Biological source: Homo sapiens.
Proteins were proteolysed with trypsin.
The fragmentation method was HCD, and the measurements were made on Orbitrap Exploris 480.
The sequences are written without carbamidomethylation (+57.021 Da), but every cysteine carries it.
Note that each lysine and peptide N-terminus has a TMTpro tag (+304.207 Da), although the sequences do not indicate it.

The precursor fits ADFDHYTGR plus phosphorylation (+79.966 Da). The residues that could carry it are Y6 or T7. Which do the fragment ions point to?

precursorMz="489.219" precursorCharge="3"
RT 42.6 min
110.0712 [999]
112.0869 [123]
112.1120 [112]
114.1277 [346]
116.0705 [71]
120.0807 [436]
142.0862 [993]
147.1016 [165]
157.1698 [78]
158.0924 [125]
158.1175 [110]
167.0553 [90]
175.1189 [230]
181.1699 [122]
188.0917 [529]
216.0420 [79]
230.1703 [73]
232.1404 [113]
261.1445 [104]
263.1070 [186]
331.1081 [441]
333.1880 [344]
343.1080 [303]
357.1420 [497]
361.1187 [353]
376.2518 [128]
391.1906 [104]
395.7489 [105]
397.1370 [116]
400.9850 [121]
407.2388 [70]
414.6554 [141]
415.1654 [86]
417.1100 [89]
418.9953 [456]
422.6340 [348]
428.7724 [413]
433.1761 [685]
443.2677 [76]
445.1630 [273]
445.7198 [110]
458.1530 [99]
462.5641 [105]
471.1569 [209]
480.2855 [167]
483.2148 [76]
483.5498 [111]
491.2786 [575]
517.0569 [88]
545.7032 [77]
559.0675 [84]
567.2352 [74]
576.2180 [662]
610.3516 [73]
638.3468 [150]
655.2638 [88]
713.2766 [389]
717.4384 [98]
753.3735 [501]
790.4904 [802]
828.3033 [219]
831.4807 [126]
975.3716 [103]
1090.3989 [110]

With the modification at Y6, the peptide reads ADFDHY[Phospho]TGR. Ion evidence (y3 at 333.1880 and b6²⁺ at 567.2352) fits Y6, not T7.

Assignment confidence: 99%
Peak assignments: 175.12 y1; 232.14 y2; 333.19 y3; 576.22 y4; 713.28 y5; 357.14 y5²⁺; 828.30 y6; 414.66 y6²⁺; 975.37 y7; 1090.40 y8; 545.70 y8²⁺; 376.25 b1; 491.28 b2; 638.35 b3; 753.37 b4; 445.72 b5²⁺; 567.24 b6²⁺; 158.09 y1-NH3; 610.35 a3; 483.21 p-H2O³⁺; 110.07 H immonium; 112.09 R-NH3 immonium; 120.08 F immonium; 216.04 Y(ph) immonium; 483.55 p-H2O³⁺ 13C